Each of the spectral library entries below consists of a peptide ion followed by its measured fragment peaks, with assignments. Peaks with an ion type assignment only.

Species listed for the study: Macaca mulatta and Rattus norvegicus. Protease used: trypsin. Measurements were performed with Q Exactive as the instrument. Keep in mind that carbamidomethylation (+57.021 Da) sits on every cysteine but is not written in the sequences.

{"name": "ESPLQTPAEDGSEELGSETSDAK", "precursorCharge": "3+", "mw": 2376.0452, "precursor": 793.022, "peak_list": [[199.071, 246, "b2-H2O"], [217.081, 272, "b2"], [218.149, 441, "y2"], [296.124, 402, "b3-H2O"], [298.138, 476, "int(PAE)"], [333.175, 239, "y3"], [339.201, 1000, "int(PLQ)"], [409.208, 108, "b4-H2O"], [413.166, 218, "int(PAED)"], [420.209, 374, "y4"], [440.249, 348, "int(PLQT)"], [521.254, 619, "y5"], [555.276, 367, "b5"], [638.312, 688, "b6-H2O"], [650.298, 327, "y6"], [656.323, 364, "b6"], [737.330, 654, "y7"], [776.345, 413, "y8-H2O"], [861.376, 313, "y17^2"], [907.435, 987, "y9"], [1036.473, 564, "y10"], [1165.510, 291, "y11"], [1252.547, 110, "y12"], [1309.567, 181, "y13"], [1424.596, 288, "y14"]]}
Estimated confidence: 99%

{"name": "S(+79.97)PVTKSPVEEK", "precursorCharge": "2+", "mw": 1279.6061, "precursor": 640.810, "peak_list": [[102.055, 294, "E immonium"], [129.102, 671, "y1-H2O"], [130.086, 217, "y1-NH3"], [147.112, 367, "y1"], [167.081, 130, "b2-H3PO4"], [258.144, 123, "y2-H2O"], [266.149, 843, "b3-H3PO4"], [276.155, 168, "y2"], [364.125, 83, "b3"], [367.198, 79, "b4-H3PO4"], [405.197, 69, "y3"], [495.290, 63, "b5-H3PO4"], [557.311, 147, "y10^2"], [582.329, 36, "b6-H3PO4"], [591.817, 1000, "prec-H3PO4^2"], [601.320, 185, "y5"], [670.336, 66, "y6-H2O"], [688.350, 204, "y6"], [816.443, 123, "y7"], [899.482, 35, "y8-H2O"], [907.482, 59, "b9-H3PO4"], [917.490, 689, "y8"]]}
Estimated confidence: 99%

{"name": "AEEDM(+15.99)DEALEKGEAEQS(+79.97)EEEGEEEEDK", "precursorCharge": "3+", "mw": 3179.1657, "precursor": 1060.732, "peak_list": [[241.081, 204, "int(EE-H2O)"], [245.076, 135, "int(ED)"], [259.091, 204, "int(EE)"], [262.138, 329, "y2"], [263.068, 180, "int(DM(+15.99))"], [316.113, 177, "int(DEA)"], [330.126, 154, "b3"], [373.170, 226, "y3-H2O"], [374.098, 252, "int(EDM(+15.99)-H2O)"], [391.180, 290, "y3"], [392.110, 150, "int(EDM(+15.99))"], [427.144, 142, "b4-H2O"], [445.153, 214, "b4"], [502.213, 127, "y4-H2O"], [507.137, 122, "int(EDM(+15.99)D)"], [520.223, 409, "y4"], [592.188, 137, "b5"], [649.267, 552, "y5"], [689.206, 279, "b6-H2O"], [707.215, 216, "b6"], [778.304, 159, "y6"], [818.246, 211, "b7-H2O"], [835.329, 1000, "y7"], [907.292, 168, "b8"], [946.356, 218, "y8-H2O"], [964.369, 745, "y8"], [967.383, 241, "y17-H3PO4^2"], [1020.377, 165, "b9"], [1031.916, 145, "y18-H3PO4^2"], [1075.399, 141, "y9-H2O"], [1088.452, 148, "y19-H3PO4^2"], [1088.953, 257, "y19-H3PO4^2+i"], [1093.412, 577, "y9"], [1123.971, 239, "y20-H3PO4^2"], [1222.456, 320, "y10"], [1246.017, 177, "y22-H3PO4^2"], [1291.478, 531, "y11-H3PO4"], [1389.450, 234, "y11"], [1419.536, 216, "y12-H3PO4"], [1463.593, 214, "b13"], [1534.605, 121, "b14"], [1548.585, 182, "y13-H3PO4"], [1619.618, 176, "y14-H3PO4"], [1805.673, 185, "y16-H3PO4"]]}
Estimated confidence: 99%

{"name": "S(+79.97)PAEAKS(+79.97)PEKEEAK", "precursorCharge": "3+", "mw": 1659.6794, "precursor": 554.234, "peak_list": [[129.102, 654, "y1-H2O"], [130.086, 109, "y1-NH3"], [141.102, 61, "int(PA-CO)"], [147.113, 174, "y1"], [167.081, 163, "b2-H3PO4"], [169.097, 57, "int(PA)"], [200.139, 177, "y2-H2O"], [201.087, 24, "int(AE)"], [218.149, 369, "y2"], [238.118, 1000, "b3-H3PO4"], [265.058, 54, "b2"], [298.140, 21, "int(PAE)"], [329.180, 104, "y3-H2O"], [336.096, 24, "b3"], [347.192, 43, "y3"], [367.160, 50, "b4-H3PO4"], [369.177, 47, "int(PAEA)"], [415.715, 171, "y7^2"], [438.197, 22, "b5-H3PO4"], [450.227, 202, "y8-H3PO4^2"], [458.221, 26, "y4-H2O"], [476.234, 67, "y4"], [497.271, 59, "int(PAEAK)"], [498.567, 24, "y13^3"], [514.273, 46, "y9-H3PO4^2"], [521.573, 81, "prec-H3PO4^3"], [549.793, 49, "y10-H3PO4^2"], [566.292, 103, "b6-H3PO4"], [598.780, 27, "y10^2"], [604.330, 98, "y5"], [614.314, 178, "y11-H3PO4^2"], [649.831, 131, "y12-H3PO4^2"], [654.295, 103, "y11-H2O^2"], [663.302, 59, "y11^2"], [684.324, 25, "int(PEKEEA)"], [698.352, 21, "y13-H3PO4^2"], [733.382, 24, "y6"], [747.345, 23, "y13^2"], [812.417, 27, "y7-H2O"], [830.422, 229, "y7"], [899.447, 195, "y8-H3PO4"], [997.430, 20, "y8"]]}
Estimated confidence: 99%